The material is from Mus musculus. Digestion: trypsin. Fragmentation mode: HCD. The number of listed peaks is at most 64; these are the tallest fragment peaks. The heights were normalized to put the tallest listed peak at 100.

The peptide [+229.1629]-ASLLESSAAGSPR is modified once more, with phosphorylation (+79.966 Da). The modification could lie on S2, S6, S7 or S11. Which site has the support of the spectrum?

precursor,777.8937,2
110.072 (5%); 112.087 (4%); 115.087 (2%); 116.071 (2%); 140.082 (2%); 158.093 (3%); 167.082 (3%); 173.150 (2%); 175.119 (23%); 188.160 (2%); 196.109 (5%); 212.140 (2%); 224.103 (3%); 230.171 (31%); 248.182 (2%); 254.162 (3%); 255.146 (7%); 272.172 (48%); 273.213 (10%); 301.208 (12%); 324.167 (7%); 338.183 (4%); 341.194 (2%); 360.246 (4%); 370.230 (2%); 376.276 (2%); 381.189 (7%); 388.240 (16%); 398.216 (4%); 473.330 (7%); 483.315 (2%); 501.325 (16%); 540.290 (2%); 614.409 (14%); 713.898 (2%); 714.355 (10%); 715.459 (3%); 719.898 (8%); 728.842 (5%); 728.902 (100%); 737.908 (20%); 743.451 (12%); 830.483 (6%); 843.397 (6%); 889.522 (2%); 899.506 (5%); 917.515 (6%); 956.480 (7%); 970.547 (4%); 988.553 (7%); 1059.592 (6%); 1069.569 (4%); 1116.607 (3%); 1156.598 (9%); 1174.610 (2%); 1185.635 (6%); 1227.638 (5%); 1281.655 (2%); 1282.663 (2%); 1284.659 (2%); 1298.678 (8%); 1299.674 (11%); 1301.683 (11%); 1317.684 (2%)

Evidence: b7+ at 917.515, b8+ at 988.553 and b9+ at 1059.592. Fits S11. Does not fit S7. The modification must be on S11, not on S6, to fit b6+ at 830.483, b8+ at 988.553 and b9+ at 1059.592. b2+ at 388.240, b3+ at 501.325 and b4+ at 614.409 will fit S11 but will not fit S2. The modification sits at S11, so the peptide is [+229.1629]-ASLLESSAAGS[+79.9663]PR.

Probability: 0.99
Ion assignments: 112.087 (imm(R-NH3)); 158.093 (y1-NH3+); 175.119 (y1+); 230.171 (tag ion); 254.162 (y2-H2O+); 255.146 (y2-NH3+); 272.172 (y2+); 273.213 (a1+); 301.208 (b1+); 341.194 (y3-H3PO4+); 360.246 (a2+); 370.230 (b2-H2O+); 388.240 (b2+); 398.216 (y4-H3PO4+); 473.330 (a3+); 483.315 (b3-H2O+); 501.325 (b3+); 540.290 (y6-H3PO4+); 614.409 (b4+); 714.355 (y8-H3PO4+); 715.459 (a5+); 728.902 (precursor-H3PO4++); 743.451 (b5+); 830.483 (b6+); 843.397 (y9-H3PO4+); 889.522 (a7+); 899.506 (b7-H2O+); 917.515 (b7+); 956.480 (y10-H3PO4+); 970.547 (b8-H2O+); 988.553 (b8+); 1059.592 (b9+); 1069.569 (y11-H3PO4+); 1116.607 (b10+); 1156.598 (y12-H3PO4+); 1185.635 (b11-H3PO4+)